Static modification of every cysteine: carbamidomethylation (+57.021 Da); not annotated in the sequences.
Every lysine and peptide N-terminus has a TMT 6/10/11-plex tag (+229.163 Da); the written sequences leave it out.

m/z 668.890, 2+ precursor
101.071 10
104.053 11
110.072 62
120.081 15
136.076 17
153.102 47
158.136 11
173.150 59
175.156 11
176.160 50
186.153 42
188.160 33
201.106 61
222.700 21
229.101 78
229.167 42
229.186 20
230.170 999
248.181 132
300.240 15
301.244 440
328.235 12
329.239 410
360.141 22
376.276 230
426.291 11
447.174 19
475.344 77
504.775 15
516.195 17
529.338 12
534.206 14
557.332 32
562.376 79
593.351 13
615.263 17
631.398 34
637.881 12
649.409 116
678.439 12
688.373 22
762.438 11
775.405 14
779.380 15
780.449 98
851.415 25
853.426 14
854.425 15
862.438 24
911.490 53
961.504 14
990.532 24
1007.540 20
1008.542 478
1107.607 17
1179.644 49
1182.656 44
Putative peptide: VPMMSSVK [confident]
PTMs: only the fixed ones | Calculated mass: 1335.7660 Da | Explained intensity: 80% | Backbone bonds with an ion: 7 of 7 | Source protein: Plasma protease C1 inhibitor (Serping1, P97290) | Position in protein: 326-333 | Observed mass: 1335.765 Da
Explained peaks:
M immonium: 104.053
int PM-CO: 201.106
int PM: 229.101
whole tag: 230.170
a1: 301.244
b1: 329.239
int PMM: 360.141
y1: 376.276
b2: 426.291
int PMMS: 447.174
y2: 475.344
y7^2+: 504.775
a3: 529.338
int PMMSS: 534.206
b3: 557.332
y3: 562.376
y4-H2O: 631.398
y4: 649.409
b4: 688.373
y5-H2O: 762.438
b5: 775.405
y5: 780.449
b6: 862.438
y6: 911.490
b7: 961.504
y7-H2O: 990.532
y7: 1008.542

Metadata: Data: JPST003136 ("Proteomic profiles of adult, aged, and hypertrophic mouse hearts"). Organism(s): Mus musculus. Experimental condition: strain: C57BL/6J; material: heart left ventricle. Digestion: trypsin. Peptides were fragmented with HCD and the spectra were recorded on Q Exactive.